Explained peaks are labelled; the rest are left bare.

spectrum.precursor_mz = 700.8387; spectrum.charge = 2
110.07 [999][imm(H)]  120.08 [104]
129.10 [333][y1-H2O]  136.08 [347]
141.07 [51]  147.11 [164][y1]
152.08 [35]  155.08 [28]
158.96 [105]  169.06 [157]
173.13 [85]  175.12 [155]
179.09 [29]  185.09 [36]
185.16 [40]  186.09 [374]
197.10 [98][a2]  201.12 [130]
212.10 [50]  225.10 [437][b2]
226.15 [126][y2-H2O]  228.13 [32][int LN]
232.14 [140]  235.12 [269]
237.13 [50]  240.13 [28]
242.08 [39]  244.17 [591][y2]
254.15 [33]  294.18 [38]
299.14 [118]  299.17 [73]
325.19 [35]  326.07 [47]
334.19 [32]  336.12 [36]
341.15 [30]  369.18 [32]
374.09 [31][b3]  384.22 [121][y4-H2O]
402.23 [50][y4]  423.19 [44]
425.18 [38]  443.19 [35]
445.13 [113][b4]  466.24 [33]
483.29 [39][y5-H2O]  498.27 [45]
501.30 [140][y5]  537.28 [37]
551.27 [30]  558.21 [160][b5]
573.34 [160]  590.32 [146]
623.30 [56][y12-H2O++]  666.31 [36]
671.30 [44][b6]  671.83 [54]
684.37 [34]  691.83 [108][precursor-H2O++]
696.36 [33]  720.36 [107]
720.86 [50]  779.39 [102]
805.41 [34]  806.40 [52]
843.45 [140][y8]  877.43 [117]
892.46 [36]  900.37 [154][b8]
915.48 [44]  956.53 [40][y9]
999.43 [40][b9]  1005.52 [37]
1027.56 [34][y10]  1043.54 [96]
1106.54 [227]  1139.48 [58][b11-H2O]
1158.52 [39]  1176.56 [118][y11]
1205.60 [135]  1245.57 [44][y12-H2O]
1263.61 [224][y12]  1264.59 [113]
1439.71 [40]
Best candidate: HSC(mmts)AILNDVGTPK
Chance of being right: 0.99
Modified residues: methylthio (MMTS) blocking on C3
Formula: C58H97N17O19S2
Theoretical neutral mass: 1399.6588 Da
Explained intensity: 49%
Backbone bonds with an ion: 10 of 12
Measured neutral mass: 1399.663 Da

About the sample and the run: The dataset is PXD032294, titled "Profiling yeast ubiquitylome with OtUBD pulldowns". The sample was obtained from Saccharomyces cerevisiae. Conditions of this sample: material: whole cell lysate, affinity pulldown eluate; medium: YPD; time: mid-exponential phase. The proteins had been digested by trypsin. Data acquired on Q Exactive.